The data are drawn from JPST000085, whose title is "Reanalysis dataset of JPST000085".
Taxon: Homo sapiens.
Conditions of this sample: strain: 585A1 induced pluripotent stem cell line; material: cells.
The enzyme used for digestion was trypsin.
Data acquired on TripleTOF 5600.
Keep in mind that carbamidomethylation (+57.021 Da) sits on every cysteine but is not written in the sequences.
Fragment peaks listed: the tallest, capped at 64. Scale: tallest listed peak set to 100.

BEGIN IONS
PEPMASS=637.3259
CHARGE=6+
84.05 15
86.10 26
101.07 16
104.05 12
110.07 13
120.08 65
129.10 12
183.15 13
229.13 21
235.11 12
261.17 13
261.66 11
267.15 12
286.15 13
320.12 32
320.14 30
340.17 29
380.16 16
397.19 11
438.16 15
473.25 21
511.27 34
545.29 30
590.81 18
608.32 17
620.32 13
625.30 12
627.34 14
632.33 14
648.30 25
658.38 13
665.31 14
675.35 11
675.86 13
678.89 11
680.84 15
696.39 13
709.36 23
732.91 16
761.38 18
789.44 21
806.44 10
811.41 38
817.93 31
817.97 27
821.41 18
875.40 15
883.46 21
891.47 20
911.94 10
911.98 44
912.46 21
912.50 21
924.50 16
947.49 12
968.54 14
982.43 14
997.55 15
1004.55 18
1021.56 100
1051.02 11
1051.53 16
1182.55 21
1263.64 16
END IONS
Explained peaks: y7 (811.41); y8 +I (924.50); y9 +P (1021.56); y9++ (511.27); y12 +GGQ (1263.64); y12++ (632.33); y13++ +P (680.84); y14++ +G (709.36); y14+++ (473.25); y27+++ (883.46); b3 +GDF (320.12); b17+++ (625.30); b20++ +GIG (1051.02); y1-H2O (129.10); y5-NH3 (608.32); immonium L/I (86.10); immonium M (104.05); immonium H (110.07); immonium F (120.08); b20++ isotope (1051.53)
Assignment: GDFFPPERPQQLPHGLGGIGMGLGPGGQPIDANHLNK (prob. 90%)
Modified residues: none
Precursor error: +0.2 ppm
Matched intensity: 40%
Cleavages seen: 10 of 36
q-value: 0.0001
Protein match: Heterogeneous nuclear ribonucleoprotein M (HNRNPM, P52272)
Residues whose order the peaks leave open: G1-F3, F4-Q10, Q11-G17, G18-G20, M21-L23, G26-Q28, D31-K37